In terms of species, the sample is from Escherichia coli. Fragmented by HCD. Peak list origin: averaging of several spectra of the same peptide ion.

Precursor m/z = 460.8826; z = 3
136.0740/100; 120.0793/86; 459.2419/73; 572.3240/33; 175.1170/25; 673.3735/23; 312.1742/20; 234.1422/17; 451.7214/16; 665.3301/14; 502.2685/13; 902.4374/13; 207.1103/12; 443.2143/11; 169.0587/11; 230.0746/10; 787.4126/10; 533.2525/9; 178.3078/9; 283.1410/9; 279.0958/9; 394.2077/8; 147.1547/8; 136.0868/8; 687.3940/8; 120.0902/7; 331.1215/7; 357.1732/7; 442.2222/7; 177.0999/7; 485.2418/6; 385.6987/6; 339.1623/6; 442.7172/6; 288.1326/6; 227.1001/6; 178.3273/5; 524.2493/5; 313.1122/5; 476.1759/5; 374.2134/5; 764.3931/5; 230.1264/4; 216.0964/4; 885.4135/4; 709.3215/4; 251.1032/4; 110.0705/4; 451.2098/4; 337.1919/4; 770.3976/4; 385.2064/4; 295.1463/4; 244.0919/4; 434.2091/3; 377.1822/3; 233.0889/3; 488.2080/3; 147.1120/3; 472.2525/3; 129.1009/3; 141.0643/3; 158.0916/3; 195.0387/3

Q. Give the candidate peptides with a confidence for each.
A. E(-18.01)GFYN(+0.98)NTIFHR, near certain

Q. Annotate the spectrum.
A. y1 = 175.1170, y2 = 312.1742, y3 = 459.2419, y3 2+ = 230.1264, y4 = 572.3240, y5 = 673.3735, y5 2+ = 337.1919, y6 = 787.4126, y6 2+ = 394.2077, y7 = 902.4374, y7 2+ = 451.7214, y8 2+ = 533.2525, b2 = 169.0587, y1-NH3 = 158.0916, y2-NH3 = 295.1463, y6-H2O 2+ = 385.2064, y6-NH3 2+ = 385.6987, y7-NH3 = 885.4135, y7-H2O 2+ = 442.7172, y7-NH3 2+ = 443.2143, y8-H2O 2+ = 524.2493, a2 = 141.0643, a3 = 288.1326, internal NT = 216.0964, internal N(+0.98)N = 230.0746, internal YN(+0.98)-CO = 251.1032, internal YN(+0.98) = 279.0958, internal N(+0.98)NT-H2O = 313.1122, internal N(+0.98)NT = 331.1215, immonium H = 110.0705, immonium F = 120.0793, immonium Y = 136.0740

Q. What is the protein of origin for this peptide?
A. Peptidyl-prolyl cis-trans isomerase B (ppiB, P23869), residues 33 to 43.

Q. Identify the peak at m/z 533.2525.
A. The m/z 533.2525 peak is y8 2+, meaning the last 8 residues (YNNTIFHR), charge 2+.

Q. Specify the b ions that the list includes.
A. b2.